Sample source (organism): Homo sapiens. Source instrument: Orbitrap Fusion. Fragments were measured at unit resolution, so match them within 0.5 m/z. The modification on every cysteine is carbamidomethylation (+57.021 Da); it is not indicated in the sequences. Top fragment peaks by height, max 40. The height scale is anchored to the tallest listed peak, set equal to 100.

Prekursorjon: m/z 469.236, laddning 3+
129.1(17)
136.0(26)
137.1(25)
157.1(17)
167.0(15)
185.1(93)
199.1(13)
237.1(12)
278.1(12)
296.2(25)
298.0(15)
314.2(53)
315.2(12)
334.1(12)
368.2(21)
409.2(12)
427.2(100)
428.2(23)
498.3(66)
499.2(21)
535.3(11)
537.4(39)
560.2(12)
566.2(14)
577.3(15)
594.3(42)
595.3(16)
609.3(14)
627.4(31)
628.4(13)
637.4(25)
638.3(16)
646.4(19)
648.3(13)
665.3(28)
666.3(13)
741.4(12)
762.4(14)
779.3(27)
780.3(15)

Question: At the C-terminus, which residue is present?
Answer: Arginine (R)

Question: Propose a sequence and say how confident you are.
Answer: NSR(+10)PEANEALER(+10) (confidence 99%)

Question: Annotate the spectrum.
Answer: 185.1 y1; 296.2 y2-H2O; 314.2 y2; 368.2 b3; 409.2 y3-H2O; 427.2 y3; 428.2 y3 13C; 498.3 y4; 499.2 y4 13C; 566.2 a5; 577.3 b5-NH3; 594.3 b5; 595.3 b5 13C; 609.3 y5-H2O; 627.4 y5; 628.4 y5 13C; 646.4 y11(2+); 665.3 b6; 666.3 b6 13C; 741.4 y6; 779.3 b7; 780.3 b7 13C

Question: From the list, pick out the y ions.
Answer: y1, y2, y3, y4, y5, y6 and y11.

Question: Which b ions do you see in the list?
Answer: b3, b5, b6 and b7.

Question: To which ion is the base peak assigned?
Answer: Peak m/z 427.2 -> y3: the last 3 residues (LER), charge 1+.